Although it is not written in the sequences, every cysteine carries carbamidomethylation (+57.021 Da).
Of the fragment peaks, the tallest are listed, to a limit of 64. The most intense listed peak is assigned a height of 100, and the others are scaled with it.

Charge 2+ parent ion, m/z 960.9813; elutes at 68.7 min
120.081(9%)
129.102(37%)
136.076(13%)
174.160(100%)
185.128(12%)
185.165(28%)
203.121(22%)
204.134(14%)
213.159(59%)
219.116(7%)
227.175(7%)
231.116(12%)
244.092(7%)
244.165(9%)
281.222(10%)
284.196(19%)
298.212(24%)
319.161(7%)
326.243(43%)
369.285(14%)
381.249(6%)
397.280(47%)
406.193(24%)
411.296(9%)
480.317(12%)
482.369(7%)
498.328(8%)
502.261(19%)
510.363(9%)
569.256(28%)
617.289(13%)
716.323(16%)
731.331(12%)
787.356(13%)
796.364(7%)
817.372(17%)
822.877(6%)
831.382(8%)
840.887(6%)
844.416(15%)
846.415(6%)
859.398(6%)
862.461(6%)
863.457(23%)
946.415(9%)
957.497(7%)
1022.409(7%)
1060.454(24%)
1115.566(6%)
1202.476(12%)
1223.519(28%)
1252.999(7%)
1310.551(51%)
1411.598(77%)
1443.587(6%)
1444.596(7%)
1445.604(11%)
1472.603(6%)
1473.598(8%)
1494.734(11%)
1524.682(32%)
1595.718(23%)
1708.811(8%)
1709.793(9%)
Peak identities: y2 204.13, y3 319.16, y4 406.19, y5 569.26, y6 716.32, y7 817.37, y8 946.42, y9 1060.45, y10 1223.52, y11 1310.55, y12 1411.60, y13 1524.68, y14 1595.72, y15 1708.81, b2 213.16, b3 326.24, b4 397.28, b5 510.36, y1-18 129.10, a2 185.17, a4 369.29, a5 482.37, int LA 185.13, int LL 227.18, int NE 244.09, int LLA 298.21, int LLAL 411.30, immonium F 120.08, immonium Y 136.08
Best candidate: VLLALTSYNETFYSDGK, probability 0.99
Formula: C88H133N19O29; Mass error: -1.9 ppm; Intensity explained: 61%; Protein match: Glyoxalase 3 (GLX3, Q5AF03); Species: Candida albicans; Observed mass: 1919.948 Da; Order not fixed by the main ion series: V1-L2, G16-K17

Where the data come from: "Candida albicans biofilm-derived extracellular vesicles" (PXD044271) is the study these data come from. Source species: Candida albicans. Sample conditions: strain: SC5314; material: biofilm-derived extracellular vesicles; medium: RPMI 1640 with HEPES; time: 48 h biofilm growth. The protease used was trypsin. The experiment used Q Exactive HF as its mass spectrometer.